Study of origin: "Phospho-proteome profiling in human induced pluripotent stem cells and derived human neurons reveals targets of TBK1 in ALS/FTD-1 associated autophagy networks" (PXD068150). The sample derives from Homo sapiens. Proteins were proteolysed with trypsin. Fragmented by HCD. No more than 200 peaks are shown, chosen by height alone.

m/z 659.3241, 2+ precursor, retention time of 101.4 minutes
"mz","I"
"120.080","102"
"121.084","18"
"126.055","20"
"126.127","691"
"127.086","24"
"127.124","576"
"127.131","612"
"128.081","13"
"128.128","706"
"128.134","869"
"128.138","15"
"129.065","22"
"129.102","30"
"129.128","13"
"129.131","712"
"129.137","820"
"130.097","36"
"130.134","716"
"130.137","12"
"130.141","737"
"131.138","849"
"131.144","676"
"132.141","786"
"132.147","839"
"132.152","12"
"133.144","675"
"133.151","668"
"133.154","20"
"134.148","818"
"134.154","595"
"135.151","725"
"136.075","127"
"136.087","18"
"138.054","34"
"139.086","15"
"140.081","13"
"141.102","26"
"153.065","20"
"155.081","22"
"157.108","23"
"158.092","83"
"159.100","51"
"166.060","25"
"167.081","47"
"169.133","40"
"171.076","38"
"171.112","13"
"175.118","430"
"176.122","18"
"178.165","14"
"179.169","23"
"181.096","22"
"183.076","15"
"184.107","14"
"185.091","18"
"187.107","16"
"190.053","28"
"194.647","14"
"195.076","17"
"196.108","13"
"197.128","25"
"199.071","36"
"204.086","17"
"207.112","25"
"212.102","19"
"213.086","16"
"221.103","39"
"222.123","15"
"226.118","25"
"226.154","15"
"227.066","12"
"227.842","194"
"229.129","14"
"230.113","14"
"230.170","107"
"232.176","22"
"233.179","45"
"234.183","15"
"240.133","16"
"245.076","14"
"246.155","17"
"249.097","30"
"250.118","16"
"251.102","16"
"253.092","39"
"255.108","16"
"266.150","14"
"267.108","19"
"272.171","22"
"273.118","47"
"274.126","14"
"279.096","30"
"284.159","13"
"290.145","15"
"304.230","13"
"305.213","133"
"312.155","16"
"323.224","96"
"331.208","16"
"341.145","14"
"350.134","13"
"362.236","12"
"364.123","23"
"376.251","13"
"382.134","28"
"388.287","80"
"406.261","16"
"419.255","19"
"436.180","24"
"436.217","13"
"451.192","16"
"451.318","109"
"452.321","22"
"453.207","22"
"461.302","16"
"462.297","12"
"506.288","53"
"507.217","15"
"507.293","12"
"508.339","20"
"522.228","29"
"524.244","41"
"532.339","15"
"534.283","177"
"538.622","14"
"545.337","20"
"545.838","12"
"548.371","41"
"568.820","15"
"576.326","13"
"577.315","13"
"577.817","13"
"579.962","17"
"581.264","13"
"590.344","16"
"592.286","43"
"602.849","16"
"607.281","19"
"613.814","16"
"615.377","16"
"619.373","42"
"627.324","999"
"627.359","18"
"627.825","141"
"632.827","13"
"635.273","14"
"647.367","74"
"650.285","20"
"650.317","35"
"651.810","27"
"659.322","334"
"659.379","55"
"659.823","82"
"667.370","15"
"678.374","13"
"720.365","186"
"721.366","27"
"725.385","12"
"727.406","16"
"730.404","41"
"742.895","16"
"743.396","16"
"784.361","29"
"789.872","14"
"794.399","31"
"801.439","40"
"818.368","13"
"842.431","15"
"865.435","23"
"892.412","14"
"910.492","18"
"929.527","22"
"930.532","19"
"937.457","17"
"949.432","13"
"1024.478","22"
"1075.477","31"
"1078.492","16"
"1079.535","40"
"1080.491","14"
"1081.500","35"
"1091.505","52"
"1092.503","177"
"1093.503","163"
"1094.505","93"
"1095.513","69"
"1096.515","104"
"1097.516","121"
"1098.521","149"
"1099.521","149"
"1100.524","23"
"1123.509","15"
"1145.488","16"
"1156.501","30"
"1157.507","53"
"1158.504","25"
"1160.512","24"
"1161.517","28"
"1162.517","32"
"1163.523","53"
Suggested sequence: [TMTpro]-GGDLM[Oxidation]AYDR (prob. 99%)
Calculated mass: 1316.6355 Da
Precursor mass error: -1.4 ppm
Intensity explained: 79%
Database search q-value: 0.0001
Observed mass: 1316.634 Da
Residues whose order the peaks leave open: none
Peak identities: precursor-CH4SO(2+) = 627.324, tag reporter = 128.134, tag reporter = 131.138, tag reporter = 132.147, tag reporter = 129.137, tag reporter = 134.148, tag reporter = 132.141, tag reporter = 130.141, tag reporter = 135.151, tag reporter = 130.134, tag reporter = 129.131, tag reporter = 128.128, tag reporter = 126.127, tag reporter = 131.144, tag reporter = 133.144, tag reporter = 133.151, tag reporter = 127.131, tag reporter = 134.154, tag reporter = 127.124, y1 = 175.118, precursor(2+) = 659.322, y6-CH4SO = 720.365, b3 = 534.283, precursor-CH4SO(2+)+i = 627.825, whole tag = 305.213, imm(Y) = 136.075, y1-NH3 = 158.092, precursor(2+)+i = 659.823, b4 = 647.367, a3 = 506.288, y2-NH3 = 273.118, a4 = 619.373, y4 = 524.244, b5-CH4SO = 730.404, b8-CH4SO = 1079.535, b6-CH4SO = 801.439, precursor-H2O(2+) = 650.317, b5 = 794.399, y6 = 784.361, y6-CH4SO+i = 721.366, y3-NH3 = 436.180, y1-H2O = 157.108, b6 = 865.435, y3 = 453.207, tag reporter = 133.154, b2 = 419.255, y5-CH4SO = 607.281, y1+i = 176.122, y2 = 290.145, y4-NH3 = 507.217, tag reporter = 128.138, y8-CH4SO = 892.412, internal AYD = 350.134, tag reporter = 129.128, b1 = 362.236, tag reporter = 132.152, a3+i = 507.293, tag reporter = 130.137